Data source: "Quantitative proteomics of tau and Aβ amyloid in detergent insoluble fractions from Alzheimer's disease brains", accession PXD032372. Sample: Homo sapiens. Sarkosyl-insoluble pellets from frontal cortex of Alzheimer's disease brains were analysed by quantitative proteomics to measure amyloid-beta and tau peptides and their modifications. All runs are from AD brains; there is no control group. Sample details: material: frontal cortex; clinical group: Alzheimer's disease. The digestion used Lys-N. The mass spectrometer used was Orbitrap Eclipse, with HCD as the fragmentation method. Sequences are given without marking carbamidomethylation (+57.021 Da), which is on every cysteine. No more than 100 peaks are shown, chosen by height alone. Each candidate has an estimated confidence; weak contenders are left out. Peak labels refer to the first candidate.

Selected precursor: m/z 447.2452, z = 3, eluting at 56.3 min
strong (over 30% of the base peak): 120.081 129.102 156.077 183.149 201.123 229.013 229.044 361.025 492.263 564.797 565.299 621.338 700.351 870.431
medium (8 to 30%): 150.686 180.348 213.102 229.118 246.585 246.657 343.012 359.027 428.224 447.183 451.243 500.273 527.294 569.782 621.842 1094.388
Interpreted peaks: 156.077 y1 +H, 213.102 y2 +G, 428.224 y4 +KS, 527.294 y5 +V, 870.431 y8 +DDL, 492.263 y9^2+ +I, 700.351 b6
Assignment: KDIIDDLVKSGH
Estimated confidence: 99%
Other possibilities: none
Modified residues: none; Chemical formula: C58H98N16O20; Intensity explained: 19%; Bond coverage: 7 of 11; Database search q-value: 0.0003; Protein match: Dystonin (DST, Q03001); Residues: 5882-5893; Organism: Homo sapiens; Neutral mass: 1338.714 Da; Residues the ladder does not order: K1-I3, K9-S10